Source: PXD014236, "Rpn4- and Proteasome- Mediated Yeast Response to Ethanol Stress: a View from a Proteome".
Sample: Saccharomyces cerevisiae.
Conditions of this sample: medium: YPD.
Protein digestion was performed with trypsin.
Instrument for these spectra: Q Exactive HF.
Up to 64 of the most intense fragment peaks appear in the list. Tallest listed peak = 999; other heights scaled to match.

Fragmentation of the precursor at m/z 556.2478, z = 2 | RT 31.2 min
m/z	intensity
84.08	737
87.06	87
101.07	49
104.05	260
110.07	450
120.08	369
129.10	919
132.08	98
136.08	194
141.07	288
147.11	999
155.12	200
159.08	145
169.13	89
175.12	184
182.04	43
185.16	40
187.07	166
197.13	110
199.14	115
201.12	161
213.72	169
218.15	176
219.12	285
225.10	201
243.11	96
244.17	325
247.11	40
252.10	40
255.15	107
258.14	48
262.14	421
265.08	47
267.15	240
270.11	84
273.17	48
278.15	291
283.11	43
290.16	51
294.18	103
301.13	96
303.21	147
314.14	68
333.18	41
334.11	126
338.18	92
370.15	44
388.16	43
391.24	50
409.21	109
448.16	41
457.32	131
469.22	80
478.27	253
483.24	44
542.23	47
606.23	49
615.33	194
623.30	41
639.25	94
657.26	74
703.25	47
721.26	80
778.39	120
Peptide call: ADM[Oxidation]YHSLMK
Reliability: 99%
Chemical formula: C47H74N12O15S2
Theoretical neutral mass: 1110.4838 Da
Intensity explained: 52%
From protein: Enolase 2 (ENO2, P00925)
Stretches of unproven order: A1-D2
Assigned peaks:
  147.11 y1
  129.10 y1-H2O
  84.08 imm K-NH3
  110.07 imm H
  278.15 y2
  104.05 imm M
  478.27 y4
  615.33 y5
  136.08 imm Y
  187.07 b2
  159.08 a2
  334.11 b3
  778.39 y6
  338.18 internal-HSL
  270.11 b3-CH4SO
  721.26 b6
  469.22 internal-HSLM
  657.26 b6-CH4SO
  391.24 y3
  703.25 b6-H2O
  370.15 internal-YHS-H2O
  388.16 internal-YHS
  448.16 internal-M[Oxidation]YH